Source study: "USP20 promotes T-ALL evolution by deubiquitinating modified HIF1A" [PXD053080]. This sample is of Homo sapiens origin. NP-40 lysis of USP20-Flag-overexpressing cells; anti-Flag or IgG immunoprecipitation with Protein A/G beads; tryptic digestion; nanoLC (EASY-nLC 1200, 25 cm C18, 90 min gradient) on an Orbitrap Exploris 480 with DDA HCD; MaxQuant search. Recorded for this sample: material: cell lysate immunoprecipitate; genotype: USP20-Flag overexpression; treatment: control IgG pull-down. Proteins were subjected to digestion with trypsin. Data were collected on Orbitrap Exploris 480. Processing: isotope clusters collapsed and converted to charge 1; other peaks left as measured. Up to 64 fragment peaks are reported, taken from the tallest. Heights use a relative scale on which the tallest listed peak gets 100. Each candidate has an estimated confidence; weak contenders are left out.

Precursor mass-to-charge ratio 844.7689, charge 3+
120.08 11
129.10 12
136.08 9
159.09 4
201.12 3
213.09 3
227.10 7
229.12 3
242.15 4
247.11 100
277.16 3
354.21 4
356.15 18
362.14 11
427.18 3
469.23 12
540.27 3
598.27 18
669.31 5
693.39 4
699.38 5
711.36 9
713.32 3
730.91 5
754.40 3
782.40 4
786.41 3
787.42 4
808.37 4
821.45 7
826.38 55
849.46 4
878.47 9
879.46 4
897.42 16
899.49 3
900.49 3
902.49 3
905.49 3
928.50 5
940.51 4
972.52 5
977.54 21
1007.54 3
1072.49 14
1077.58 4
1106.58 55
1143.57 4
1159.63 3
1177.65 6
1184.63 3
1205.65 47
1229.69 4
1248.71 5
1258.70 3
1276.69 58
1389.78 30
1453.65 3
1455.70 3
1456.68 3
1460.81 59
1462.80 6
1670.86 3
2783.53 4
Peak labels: y2 +PM at 247.11; y3 +D at 362.14; y9 at 1072.49; b4 at 354.21; b7 +PEL at 693.39; b8 +Q at 821.45; b9 +G at 878.47; b10 +V at 977.54; b11 +E at 1106.58; b12 +V at 1205.65; b13 +A at 1276.69; b14 +L at 1389.78; b15 +A at 1460.81; b15 2+ at 730.91; b21-NH3 2+ at 1077.58; internal VE-CO at 201.12; internal DP at 213.09; internal PE at 227.10; internal VE at 229.12; internal LQ at 242.15; internal PEE at 356.15; internal APEE at 427.18; internal PEEL at 469.23; internal PEELE at 598.27; internal PEELEL at 711.36
Suggested sequence: KGPAPELQGVEVALAPEELELDPM
Confidence: 99%
Mods: none; Mass error: +0.8 ppm; Bond coverage: 12 of 23; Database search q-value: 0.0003; From protein: Splicing factor 3B subunit 2 (SF3B2, Q13435); Organism: Homo sapiens; Neutral mass: 2531.285 Da